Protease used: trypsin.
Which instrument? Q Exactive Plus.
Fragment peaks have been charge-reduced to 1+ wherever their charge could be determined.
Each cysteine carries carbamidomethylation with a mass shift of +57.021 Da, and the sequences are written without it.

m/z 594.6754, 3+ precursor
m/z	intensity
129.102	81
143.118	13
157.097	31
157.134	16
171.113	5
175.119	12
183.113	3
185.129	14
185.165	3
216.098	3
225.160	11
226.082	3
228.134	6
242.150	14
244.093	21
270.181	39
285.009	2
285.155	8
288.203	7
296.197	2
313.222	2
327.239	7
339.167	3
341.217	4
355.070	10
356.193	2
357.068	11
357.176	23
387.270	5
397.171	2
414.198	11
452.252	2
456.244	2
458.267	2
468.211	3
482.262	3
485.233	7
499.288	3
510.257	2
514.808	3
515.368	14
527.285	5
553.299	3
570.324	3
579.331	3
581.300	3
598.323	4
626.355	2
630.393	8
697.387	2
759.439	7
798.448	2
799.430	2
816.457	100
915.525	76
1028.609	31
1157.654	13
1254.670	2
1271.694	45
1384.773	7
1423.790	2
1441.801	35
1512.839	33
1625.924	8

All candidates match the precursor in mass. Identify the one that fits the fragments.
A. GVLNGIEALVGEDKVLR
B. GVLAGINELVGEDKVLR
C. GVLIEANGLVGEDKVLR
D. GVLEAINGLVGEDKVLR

It is B, GVLAGINELVGEDKVLR.

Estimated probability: 0.99
Fragment annotation: 129.10: a2, 143.12: internal GI-CO, 157.10: b2, 157.13: internal LA-CO, 171.11: internal GI, 175.12: y1, 185.13: internal LA, 216.10: internal NE-CO, 226.08: internal NE-H2O, 228.13: internal IN, 242.15: internal LAG, 244.09: internal NE, 270.18: b3, 285.16: internal GIN, 288.20: y2, 313.22: a4, 339.17: internal INE-H2O, 341.22: b4, 356.19: internal AGIN, 357.18: internal INE, 387.27: y3, 414.20: internal GINE, 456.24: internal NELV, 458.27: y8++, 514.81: y9++, 515.37: y4, 570.32: y10-H2O++, 579.33: y10++, 630.39: y5, 759.44: y6, 798.45: y7-H2O, 799.43: y7-NH3, 816.46: y7, 915.53: y8, 1028.61: y9, 1157.65: y10, 1254.67: y11-NH3, 1271.69: y11, 1384.77: y12, 1423.79: y13-H2O, 1441.80: y13, 1512.84: y14, 1625.92: y15